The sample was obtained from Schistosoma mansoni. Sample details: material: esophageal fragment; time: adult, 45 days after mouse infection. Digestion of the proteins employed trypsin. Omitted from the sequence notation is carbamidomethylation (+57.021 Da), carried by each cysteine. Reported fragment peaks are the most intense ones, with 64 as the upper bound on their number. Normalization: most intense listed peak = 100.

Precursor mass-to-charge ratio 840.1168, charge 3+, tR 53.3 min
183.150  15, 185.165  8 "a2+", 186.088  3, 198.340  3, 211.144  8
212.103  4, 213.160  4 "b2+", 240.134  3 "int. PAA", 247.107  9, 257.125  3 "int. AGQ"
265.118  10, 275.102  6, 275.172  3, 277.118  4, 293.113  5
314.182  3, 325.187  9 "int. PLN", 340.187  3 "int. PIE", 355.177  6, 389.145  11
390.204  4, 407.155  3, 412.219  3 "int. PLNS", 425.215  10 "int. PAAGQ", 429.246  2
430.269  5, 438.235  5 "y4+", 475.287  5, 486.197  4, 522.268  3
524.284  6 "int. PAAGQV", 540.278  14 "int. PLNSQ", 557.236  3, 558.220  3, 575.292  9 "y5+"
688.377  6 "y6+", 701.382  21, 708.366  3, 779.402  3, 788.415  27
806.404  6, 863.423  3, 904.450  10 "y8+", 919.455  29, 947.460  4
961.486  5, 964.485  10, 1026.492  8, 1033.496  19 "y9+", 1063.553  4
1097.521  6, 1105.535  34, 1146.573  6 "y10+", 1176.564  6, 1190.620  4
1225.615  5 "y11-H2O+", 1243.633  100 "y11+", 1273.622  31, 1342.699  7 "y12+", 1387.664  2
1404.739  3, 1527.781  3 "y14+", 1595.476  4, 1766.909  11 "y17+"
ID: VLPLNSQPAAGQVPIESELHGYAK
Estimated probability: 90%
Calculated mass: 2517.3227 Da; Mass error: +2.3 ppm; Share of listed intensity explained: 42%
Probably mixed in: EYNPAWMSPESLQK (2+, m/z 840.39): y2+ 275.172, b2+ 293.113, b3+ 407.155, y4+ 475.287, y6+ 701.382, y7+ 788.415, y8+ 919.455, y9+ 1105.535, y10+ 1176.564, y11+ 1273.622, y12+ 1387.664